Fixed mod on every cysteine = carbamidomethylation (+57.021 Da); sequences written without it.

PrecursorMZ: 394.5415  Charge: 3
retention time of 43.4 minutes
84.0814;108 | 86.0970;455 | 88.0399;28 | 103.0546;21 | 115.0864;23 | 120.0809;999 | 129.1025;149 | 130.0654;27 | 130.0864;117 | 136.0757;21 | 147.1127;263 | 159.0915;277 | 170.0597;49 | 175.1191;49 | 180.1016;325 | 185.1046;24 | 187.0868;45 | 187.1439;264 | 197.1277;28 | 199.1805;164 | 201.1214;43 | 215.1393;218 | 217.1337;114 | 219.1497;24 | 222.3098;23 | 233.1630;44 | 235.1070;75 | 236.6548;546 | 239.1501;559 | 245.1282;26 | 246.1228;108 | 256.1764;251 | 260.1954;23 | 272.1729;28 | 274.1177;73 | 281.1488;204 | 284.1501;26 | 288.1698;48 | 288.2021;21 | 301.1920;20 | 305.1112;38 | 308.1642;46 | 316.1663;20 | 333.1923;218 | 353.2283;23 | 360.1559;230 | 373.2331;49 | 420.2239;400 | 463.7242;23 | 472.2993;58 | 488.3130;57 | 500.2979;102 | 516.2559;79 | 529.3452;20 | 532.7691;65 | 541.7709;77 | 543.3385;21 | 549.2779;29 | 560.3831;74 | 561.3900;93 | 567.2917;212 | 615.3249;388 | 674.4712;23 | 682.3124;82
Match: VRPFDFSWK [confident, 99%]
Modified residues: none; Chemical formula: C58H80N14O13; Mass error: -0.2 ppm; Intensity explained: 63%; Bonds covered: 8 of 8; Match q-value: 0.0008; Protein's organism: Psylliodes chrysocephalus; Order taken from the database: none
Fragment matches: 147.1127 [y1], 333.1923 [y2], 420.2239 [y3], 567.2917 [y4], 284.1501 [y4 2+], 682.3124 [y5], 463.7242 [y7 2+], 541.7709 [y8 2+], 256.1764 [b2], 353.2283 [b3], 500.2979 [b4], 615.3249 [b5], 308.1642 [b5 2+], 129.1025 [y1-H2O], 130.0864 [y1-NH3], 316.1663 [y2-NH3], 549.2779 [y4-H2O], 532.7691 [y8-H2O 2+], 239.1501 [b2-NH3], 120.0809 [b2-NH3 2+], 472.2993 [a4], 217.1337 [internal-PF-CO], 235.1070 [internal-FS], 245.1282 [internal-PF], 246.1228 [internal-SW-CO], 274.1177 [internal-SW], 360.1559 [internal-PFD], 516.2559 [internal-RPFD], 84.0814 [immonium K-NH3], 88.0399 [immonium D], 159.0915 [immonium W]

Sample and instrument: The sample derives from Psylliodes chrysocephalus. Proteolytic enzyme: trypsin. Instrument used: Q Exactive. Fragmentation used: HCD.